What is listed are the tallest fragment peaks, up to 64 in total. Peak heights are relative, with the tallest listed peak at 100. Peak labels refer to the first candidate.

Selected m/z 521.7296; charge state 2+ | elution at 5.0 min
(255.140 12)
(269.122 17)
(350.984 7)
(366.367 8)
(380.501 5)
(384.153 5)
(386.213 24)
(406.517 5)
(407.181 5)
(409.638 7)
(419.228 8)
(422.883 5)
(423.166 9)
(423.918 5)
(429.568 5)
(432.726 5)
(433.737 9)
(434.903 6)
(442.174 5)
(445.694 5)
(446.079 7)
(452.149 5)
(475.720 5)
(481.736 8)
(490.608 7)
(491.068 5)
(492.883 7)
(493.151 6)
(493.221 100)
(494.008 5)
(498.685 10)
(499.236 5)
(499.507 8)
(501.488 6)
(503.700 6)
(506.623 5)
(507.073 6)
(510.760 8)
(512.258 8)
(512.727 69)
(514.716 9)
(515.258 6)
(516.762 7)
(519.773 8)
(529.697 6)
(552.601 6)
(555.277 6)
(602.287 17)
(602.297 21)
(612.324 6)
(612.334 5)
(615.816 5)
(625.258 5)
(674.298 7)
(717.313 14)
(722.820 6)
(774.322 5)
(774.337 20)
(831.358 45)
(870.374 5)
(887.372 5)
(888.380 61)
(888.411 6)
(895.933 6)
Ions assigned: b4 (269.122) | int. PGGGD (384.153) | y4 (386.213) | y9-18^2+ (407.181) | b6-18 (423.166) | y11^2+ (493.221) | p-18^2+ (512.727) | y5 (515.258) | y6 (602.287) | y7 (717.313) | y8 (774.337) | y9 (831.358) | y10-18 (870.374) | y10 (888.380)
Proposed peptides: {"GPGGGDSEGGPR": 0.99}
Mods: none | Precursor mass error: -2.8 ppm | Backbone bonds with an ion: 8 of 11 | Precursor neutral mass: 1041.445 Da | Order not shown by the fragments: G9-R12

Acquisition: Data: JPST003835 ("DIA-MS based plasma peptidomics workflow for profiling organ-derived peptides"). Sample source (organism): Mus musculus. Experimental condition: material: hippocampus; extract: endogenous peptide extract. Protease digestion: not performed. Spectra were acquired on timsTOF HT.